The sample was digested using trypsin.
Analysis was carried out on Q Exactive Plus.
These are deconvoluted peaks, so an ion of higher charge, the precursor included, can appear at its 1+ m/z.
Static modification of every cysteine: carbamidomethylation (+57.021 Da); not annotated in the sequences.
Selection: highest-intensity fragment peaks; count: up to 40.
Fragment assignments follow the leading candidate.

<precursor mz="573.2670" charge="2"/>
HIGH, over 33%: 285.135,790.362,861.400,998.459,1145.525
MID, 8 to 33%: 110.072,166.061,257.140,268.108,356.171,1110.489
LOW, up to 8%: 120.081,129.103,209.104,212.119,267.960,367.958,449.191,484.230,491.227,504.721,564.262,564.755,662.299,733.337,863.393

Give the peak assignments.
m/z 449.191: y4
m/z 662.299: y6
m/z 733.337: y7
m/z 790.362: y8
m/z 861.400: y9
m/z 998.459: y10
m/z 285.135: b2
m/z 356.171: b3
m/z 484.230: b5
m/z 257.140: a2
m/z 564.262: prec-H2O++
m/z 564.755: prec-NH3++
m/z 1145.525: prec
m/z 209.104: int. HA
m/z 110.072: immonium H
m/z 120.081: immonium F

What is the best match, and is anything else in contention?
FHAGANVGCGR 99%

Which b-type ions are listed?
b2, b3 and b5.